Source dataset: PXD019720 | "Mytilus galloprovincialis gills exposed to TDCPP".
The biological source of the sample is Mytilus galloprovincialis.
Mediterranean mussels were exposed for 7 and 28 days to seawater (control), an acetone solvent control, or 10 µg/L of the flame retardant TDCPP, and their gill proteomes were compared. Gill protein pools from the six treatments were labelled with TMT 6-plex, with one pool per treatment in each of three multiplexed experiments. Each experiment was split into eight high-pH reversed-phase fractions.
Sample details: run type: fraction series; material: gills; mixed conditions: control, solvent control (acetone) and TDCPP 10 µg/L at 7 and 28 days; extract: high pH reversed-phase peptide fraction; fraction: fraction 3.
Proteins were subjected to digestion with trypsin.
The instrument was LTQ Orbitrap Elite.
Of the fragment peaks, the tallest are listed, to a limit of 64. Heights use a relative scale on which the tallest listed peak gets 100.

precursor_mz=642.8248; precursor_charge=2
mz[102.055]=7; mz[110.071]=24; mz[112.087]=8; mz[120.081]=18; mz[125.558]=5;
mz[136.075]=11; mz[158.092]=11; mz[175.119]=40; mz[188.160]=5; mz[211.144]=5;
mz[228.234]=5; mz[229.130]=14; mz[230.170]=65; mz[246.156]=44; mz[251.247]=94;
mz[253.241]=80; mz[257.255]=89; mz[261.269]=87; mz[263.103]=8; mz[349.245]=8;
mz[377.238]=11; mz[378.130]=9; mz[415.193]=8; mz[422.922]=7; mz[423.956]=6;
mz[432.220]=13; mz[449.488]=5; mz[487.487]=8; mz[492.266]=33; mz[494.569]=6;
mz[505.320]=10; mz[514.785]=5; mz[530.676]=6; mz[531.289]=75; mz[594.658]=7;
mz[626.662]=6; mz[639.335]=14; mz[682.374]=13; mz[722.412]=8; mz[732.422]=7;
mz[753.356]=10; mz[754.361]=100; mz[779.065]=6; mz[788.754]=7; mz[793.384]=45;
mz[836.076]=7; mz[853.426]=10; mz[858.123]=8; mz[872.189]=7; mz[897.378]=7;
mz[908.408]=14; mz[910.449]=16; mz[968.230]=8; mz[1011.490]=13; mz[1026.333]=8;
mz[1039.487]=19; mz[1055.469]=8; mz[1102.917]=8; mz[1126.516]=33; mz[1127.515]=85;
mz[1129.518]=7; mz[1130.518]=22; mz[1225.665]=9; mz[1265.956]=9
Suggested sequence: (tmt)-FDFDVGEAR
How sure: very high
Formula: C55[13C]4H86N13[15N]O18 | Theoretical neutral mass: 1283.6349 Da | Bond coverage: 8 of 8 | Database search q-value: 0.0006 | Protein match: Elongation factor 2 (MGAL_10B026869, A0A8B6EYD8) | Position in protein: 623-631 | Organism: Mytilus galloprovincialis | Residues the ladder does not order: none
Fragment matches: {"immonium E": 102.055, "immonium R-NH3": 112.087, "immonium F": 120.081, "y1-NH3": 158.092, "y1": 175.119, "y2-NH3": 229.130, "tag ion": 230.170, "y2": 246.156, "a1": 349.245, "b1": 377.238, "internal DFD": 378.130, "y4-NH3": 415.193, "y4": 432.220, "b2": 492.266, "y5": 531.289, "b3": 639.335, "b4": 754.361, "y7": 793.384, "b5": 853.426, "y8": 908.408, "b6": 910.449, "b7": 1039.487}